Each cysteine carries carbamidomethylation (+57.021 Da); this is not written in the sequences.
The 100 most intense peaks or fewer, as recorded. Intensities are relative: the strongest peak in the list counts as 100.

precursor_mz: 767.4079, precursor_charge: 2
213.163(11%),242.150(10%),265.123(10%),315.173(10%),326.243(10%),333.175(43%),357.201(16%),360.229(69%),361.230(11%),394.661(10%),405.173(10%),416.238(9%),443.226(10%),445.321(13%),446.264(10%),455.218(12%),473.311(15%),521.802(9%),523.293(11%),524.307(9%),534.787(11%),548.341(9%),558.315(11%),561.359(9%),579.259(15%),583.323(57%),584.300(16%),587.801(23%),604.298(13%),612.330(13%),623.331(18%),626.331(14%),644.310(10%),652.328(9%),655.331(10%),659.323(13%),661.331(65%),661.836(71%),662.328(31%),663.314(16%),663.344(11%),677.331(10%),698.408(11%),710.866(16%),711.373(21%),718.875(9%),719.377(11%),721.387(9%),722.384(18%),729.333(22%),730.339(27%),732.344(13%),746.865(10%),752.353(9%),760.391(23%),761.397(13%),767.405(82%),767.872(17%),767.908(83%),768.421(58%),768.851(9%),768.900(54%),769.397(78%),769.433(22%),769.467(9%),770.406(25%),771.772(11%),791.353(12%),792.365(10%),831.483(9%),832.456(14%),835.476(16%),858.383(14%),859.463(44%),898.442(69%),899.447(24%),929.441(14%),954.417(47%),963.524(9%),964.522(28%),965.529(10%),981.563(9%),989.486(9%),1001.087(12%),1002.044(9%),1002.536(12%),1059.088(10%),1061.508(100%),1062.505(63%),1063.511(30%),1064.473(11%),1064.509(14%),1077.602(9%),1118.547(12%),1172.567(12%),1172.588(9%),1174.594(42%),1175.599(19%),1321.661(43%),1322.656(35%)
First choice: LVFLYEWHIEGK (prob. 99%)
Mods: none; Mass error: -1.0 ppm; Explained intensity: 45%; Bond coverage: 9 of 11; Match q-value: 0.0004; Measured neutral mass: 1532.801 Da; Stretches of unproven order: E10-K12
Assigned peaks:
| m/z | ion |
|---|---|
| 213.163 | b2 |
| 315.173 | y3-H2O |
| 333.175 | y3 |
| 360.229 | b3 |
| 361.230 | b3 M+1 |
| 445.321 | a4 |
| 446.264 | y4 |
| 473.311 | b4 |
| 523.293 | VFLY internal |
| 583.323 | y5 |
| 587.801 | y9++ |
| 652.328 | y10-H2O++ |
| 661.331 | y10++ |
| 661.836 | y10++ M+1 |
| 710.866 | y11++ |
| 711.373 | y11++ M+1 |
| 769.397 | y6 |
| 770.406 | y6 M+1 |
| 898.442 | y7 |
| 899.447 | y7 M+1 |
| 1061.508 | y8 |
| 1062.505 | y8 M+1 |
| 1063.511 | y8 M+2 |
| 1064.509 | y8 M+3 |
| 1174.594 | y9 |
| 1175.599 | y9 M+1 |
| 1321.661 | y10 |
| 1322.656 | y10 M+1 |

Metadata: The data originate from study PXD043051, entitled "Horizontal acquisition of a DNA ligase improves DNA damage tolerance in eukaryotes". Sample from Adineta vaga. Sample details: material: whole animal soluble protein extract. Digested with trypsin. MS/MS acquired on timsTOF Pro.